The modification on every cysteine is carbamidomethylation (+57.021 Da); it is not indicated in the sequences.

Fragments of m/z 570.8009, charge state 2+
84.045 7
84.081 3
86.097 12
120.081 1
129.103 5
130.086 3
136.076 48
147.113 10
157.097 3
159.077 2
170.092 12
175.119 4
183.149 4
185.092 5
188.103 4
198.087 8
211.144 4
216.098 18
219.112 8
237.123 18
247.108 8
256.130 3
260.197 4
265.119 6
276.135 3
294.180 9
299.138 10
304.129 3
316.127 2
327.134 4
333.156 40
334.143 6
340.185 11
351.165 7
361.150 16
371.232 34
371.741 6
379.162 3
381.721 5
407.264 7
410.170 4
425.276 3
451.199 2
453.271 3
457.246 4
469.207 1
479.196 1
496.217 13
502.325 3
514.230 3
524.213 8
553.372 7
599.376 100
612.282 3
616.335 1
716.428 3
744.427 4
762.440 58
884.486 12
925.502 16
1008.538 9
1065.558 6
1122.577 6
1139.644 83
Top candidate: GGTYYPIT[+27.9949]IK
Probability: 90%
Formula: C54H81N11O16 | Calculated monoisotopic mass: 1139.5863 Da | Intensity explained: 63% | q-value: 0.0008 | Measured neutral mass: 1139.587 Da
Ions assigned:
m/z 84.081: imm K-NH3
m/z 86.097: imm L/I
m/z 129.103: y(1)-H2O
m/z 130.086: y(1)-NH3
m/z 136.076: imm Y
m/z 147.113: y(1)
m/z 159.077: internal GT
m/z 183.149: internal PI-CO
m/z 188.103: a(3)
m/z 198.087: b(3)-H2O
m/z 211.144: internal PI
m/z 216.098: b(3)
m/z 237.123: internal TY-CO
m/z 247.108: internal TY-H2O
m/z 260.197: y(2)
m/z 265.119: internal TY
m/z 299.138: internal YY-CO
m/z 327.134: internal YY
m/z 340.185: internal PIT[+27.9949]
m/z 351.165: a(4)
m/z 361.150: b(4)-H2O
m/z 371.232: y(3)-H2O
m/z 379.162: b(4)
m/z 381.721: y(6)^2+
m/z 453.271: internal PIT[+27.9949]I
m/z 502.325: y(4)
m/z 524.213: b(5)-H2O
m/z 599.376: y(5)
m/z 744.427: y(6)-H2O
m/z 762.440: y(6)
m/z 925.502: y(7)
m/z 1008.538: y(8)-H2O
m/z 1065.558: y(9)-H2O

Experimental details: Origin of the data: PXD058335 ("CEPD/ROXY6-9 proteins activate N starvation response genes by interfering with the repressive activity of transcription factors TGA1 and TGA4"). The sample analysed here came from Arabidopsis thaliana. Sample conditions: strain: Col-0; material: root; treatment: biotin 150 µM, 1 h; extract: streptavidin pull-down of biotinylated proteins. The protease here was trypsin. Acquisition instrument: Q Exactive HF. The peak lists were processed by MaxQuant, which moves fragments of known charge to their 1+ m/z.